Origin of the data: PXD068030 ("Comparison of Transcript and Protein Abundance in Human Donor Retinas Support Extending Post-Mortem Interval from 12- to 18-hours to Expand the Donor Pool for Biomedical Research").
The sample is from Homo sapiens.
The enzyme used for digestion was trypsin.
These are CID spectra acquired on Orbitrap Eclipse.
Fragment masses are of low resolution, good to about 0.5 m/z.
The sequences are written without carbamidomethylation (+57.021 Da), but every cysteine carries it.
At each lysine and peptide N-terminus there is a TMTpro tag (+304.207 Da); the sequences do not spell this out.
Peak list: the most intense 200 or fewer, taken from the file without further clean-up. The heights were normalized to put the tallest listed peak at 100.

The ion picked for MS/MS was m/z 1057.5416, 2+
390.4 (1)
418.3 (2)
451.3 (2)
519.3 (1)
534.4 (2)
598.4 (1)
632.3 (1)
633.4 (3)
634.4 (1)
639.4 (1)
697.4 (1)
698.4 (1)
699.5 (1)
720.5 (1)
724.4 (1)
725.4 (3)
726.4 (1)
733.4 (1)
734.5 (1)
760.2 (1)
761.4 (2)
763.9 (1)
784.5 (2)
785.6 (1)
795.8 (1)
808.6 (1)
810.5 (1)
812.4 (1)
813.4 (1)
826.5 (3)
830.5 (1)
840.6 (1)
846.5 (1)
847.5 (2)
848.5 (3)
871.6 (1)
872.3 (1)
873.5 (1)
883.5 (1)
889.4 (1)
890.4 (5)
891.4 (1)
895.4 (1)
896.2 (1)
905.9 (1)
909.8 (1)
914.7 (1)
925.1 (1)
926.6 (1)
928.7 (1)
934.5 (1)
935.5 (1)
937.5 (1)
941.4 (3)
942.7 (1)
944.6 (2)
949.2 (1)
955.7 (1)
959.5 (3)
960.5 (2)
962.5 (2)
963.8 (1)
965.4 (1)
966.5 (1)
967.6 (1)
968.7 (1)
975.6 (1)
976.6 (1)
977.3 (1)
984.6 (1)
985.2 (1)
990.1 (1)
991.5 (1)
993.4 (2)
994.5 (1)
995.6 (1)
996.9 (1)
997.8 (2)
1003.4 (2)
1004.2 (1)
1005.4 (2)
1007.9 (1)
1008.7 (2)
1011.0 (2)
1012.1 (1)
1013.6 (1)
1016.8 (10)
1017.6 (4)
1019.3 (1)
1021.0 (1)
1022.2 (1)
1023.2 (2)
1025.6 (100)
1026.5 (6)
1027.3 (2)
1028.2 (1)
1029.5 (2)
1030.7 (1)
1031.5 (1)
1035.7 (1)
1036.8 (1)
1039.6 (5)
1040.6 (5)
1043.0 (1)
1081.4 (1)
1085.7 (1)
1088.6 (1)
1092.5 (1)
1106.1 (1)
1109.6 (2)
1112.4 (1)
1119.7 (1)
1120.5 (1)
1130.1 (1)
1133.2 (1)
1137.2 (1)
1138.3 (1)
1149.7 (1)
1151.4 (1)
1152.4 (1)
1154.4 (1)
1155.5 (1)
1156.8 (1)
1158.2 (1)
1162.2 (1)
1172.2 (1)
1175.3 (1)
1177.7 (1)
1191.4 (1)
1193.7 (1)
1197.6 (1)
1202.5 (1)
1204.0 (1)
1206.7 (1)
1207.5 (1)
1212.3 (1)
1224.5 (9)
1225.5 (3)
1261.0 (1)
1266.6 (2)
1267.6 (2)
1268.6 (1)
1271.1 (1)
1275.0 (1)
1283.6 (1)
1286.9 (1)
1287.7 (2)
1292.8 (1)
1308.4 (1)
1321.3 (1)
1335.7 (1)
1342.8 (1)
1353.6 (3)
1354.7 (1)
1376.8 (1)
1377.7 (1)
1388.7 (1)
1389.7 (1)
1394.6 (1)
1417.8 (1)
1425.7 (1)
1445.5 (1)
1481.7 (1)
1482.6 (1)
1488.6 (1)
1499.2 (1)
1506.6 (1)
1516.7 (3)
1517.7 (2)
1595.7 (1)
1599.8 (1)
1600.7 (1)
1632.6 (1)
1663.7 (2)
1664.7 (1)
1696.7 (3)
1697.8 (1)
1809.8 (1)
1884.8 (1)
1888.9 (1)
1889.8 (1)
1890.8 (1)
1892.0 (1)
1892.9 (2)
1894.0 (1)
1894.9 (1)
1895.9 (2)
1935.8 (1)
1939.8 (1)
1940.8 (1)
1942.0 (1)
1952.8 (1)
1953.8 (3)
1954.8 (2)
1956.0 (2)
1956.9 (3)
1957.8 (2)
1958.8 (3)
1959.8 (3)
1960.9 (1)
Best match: LTNSQNFDEYM(+15.99)K
Confidence: 90%
Competing matches: nothing close
Monoisotopic mass: 2113.0647 Da
Cleavages seen: 9 of 11
Protein: Fatty acid-binding protein, brain (FABP7, O15540)
Position in protein: 11-22
Organism: Homo sapiens
Assignments:
- 890.4: y4
- 1005.4: y5
- 1696.7: y11
- 418.3: b1
- 633.4: b3
- 848.5: b5
- 962.5: b6
- 1109.6: b7
- 1224.5: b8
- 1353.6: b9
- 1516.7: b10
- 1663.7: b11
- 634.4: b3+i
- 891.4: y4+i
- 1225.5: b8+i
- 1354.7: b9+i
- 1517.7: b10+i
- 1664.7: b11+i
- 1697.8: y11+i